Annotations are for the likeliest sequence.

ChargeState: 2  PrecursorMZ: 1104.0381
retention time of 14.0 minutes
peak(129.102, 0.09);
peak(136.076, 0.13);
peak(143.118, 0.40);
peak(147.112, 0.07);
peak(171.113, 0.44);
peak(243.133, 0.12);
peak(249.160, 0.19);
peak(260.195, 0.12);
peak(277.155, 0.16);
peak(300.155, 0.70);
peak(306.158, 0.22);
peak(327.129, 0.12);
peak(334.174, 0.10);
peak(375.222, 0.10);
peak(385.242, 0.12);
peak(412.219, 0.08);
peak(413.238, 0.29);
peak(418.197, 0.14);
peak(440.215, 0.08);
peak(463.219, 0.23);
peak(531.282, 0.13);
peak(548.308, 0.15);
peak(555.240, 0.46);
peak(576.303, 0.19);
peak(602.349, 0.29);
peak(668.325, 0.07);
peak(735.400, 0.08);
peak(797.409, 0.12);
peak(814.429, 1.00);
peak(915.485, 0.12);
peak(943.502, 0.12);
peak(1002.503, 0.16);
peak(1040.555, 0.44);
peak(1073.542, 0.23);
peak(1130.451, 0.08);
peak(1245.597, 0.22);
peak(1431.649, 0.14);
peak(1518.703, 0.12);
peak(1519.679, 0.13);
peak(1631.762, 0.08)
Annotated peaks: 147.112 (y1); 260.195 (y2); 375.222 (y3); 602.349 (y5); 814.429 (y7); 915.485 (y8); 1002.503 (y9); 1073.542 (y10); 1245.597 (y12); 1431.649 (y14); 1518.703 (y15); 1631.762 (y16); 171.113 (b2); 300.155 (b3); 413.238 (b4); 576.303 (b5); 129.102 (y1-H2O); 797.409 (y7-NH3); 143.118 (a2); 385.242 (a4); 548.308 (a5); 243.133 (int(LE)); 249.160 (int(IY-CO)); 277.155 (int(IY)); 327.129 (int(PDN)); 440.215 (int(PDNL)); 555.240 (int(PDNLD)); 668.325 (int(PDNLDL)); 136.076 (imm. Y)
Match: GLEIYISGEGDASTPDNLDLK
Match probability: 99%
Modified residues: none; Calculated mass: 2206.0641 Da; Intensity explained: 79%; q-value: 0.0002; Observed mass: 2206.062 Da

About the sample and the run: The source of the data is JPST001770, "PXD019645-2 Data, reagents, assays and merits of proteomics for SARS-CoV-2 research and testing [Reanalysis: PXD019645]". Proteins were cut into peptides with trypsin. The instrument used was Orbitrap Fusion Lumos.